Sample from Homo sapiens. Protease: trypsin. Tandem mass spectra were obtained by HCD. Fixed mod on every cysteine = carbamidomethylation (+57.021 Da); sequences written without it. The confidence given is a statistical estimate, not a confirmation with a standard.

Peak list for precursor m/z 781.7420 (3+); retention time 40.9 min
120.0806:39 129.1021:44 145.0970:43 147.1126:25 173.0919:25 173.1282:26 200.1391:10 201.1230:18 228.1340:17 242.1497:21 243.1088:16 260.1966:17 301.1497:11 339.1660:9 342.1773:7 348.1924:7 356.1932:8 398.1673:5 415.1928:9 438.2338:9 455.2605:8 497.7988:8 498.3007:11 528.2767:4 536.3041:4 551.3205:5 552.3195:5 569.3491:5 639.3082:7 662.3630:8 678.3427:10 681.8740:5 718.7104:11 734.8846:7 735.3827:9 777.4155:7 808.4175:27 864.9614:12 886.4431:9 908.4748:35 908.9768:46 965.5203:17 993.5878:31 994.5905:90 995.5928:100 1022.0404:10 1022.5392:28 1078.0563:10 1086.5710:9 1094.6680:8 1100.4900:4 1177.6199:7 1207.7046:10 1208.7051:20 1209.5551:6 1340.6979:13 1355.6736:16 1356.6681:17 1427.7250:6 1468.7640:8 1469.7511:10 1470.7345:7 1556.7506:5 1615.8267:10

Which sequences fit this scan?
TAQNLSIFLGSFRMPYQEIK
Confidence: 0.99

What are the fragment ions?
{"120.0806": "imm(F)", "129.1021": "y1-H2O", "145.0970": "a2", "147.1126": "y1", "173.0919": "b2", "260.1966": "y2", "301.1497": "b3", "348.1924": "internal SIF", "356.1932": "internal QNL", "398.1673": "b4-NH3", "415.1928": "b4", "528.2767": "b5", "678.3427": "y11^2", "734.8846": "y12^2", "735.3827": "y12^2 iso1", "777.4155": "y6", "808.4175": "y13^2", "864.9614": "y14^2", "908.4748": "y15^2", "908.9768": "y15^2 iso1", "1022.0404": "y17^2", "1355.6736": "y11", "1356.6681": "y11 iso1", "1468.7640": "y12", "1615.8267": "y13"}

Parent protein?
Protein diaphanous homolog 1 (DIAPH1, O60610), residues 856 to 875.